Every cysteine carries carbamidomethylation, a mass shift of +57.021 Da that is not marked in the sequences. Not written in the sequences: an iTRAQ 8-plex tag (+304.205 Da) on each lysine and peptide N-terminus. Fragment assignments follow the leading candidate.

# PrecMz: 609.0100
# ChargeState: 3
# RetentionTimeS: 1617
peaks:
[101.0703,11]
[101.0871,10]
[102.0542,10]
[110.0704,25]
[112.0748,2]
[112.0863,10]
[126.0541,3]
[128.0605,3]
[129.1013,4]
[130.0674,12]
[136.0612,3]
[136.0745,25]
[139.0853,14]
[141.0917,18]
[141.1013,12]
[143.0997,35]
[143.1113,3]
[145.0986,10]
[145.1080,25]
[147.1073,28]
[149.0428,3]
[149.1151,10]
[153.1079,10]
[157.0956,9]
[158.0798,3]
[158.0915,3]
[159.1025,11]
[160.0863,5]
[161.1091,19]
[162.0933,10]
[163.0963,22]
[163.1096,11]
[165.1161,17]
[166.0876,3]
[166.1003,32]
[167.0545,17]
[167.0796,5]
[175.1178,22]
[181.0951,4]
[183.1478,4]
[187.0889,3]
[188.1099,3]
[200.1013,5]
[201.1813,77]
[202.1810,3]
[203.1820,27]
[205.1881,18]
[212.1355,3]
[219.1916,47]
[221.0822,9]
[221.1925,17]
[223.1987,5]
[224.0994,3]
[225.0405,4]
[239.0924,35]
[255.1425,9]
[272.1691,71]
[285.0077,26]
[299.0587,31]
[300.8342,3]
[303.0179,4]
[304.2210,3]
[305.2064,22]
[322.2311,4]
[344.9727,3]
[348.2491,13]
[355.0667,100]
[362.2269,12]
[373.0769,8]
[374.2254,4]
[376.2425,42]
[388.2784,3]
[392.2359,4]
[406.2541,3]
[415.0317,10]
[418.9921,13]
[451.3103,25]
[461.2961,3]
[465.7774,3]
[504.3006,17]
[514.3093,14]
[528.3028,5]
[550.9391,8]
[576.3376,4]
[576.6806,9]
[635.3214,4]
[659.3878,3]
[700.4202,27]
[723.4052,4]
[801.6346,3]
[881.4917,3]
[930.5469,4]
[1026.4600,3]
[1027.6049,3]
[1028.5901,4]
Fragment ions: 272.1691: y2, 376.2425: b1, 700.4202: b4-98, 305.2064: cleaved tag, 175.1178: y1, 504.3006: b2, 514.3093: y6(2+), 348.2491: a1, 101.0703: immonium Q, 102.0542: immonium E, 112.0863: immonium R-17, 255.1425: y2-17, 930.5469: y5, 576.3376: precursor-98(3+), 1027.6049: y6, 158.0915: y1-17, 465.7774: y5(2+)
Matches:
1. AQLT(+79.97)PPKEPR | 99%
Mods: phosphorylation on T4 | Elemental formula: C64[13C]14H134N21[15N]2O24P | Precursor mass error: -2.1 ppm | Explained intensity: 22% | Bond coverage: 6 of 9 | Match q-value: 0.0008 | Observed mass: 1824.008 Da | Residues whose order the peaks leave open: L3-T4, P6-E8

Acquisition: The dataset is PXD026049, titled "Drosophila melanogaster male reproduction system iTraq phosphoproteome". Organism(s): Drosophila melanogaster. Digestion of the proteins employed trypsin. Acquired on Q Exactive HF with HCD.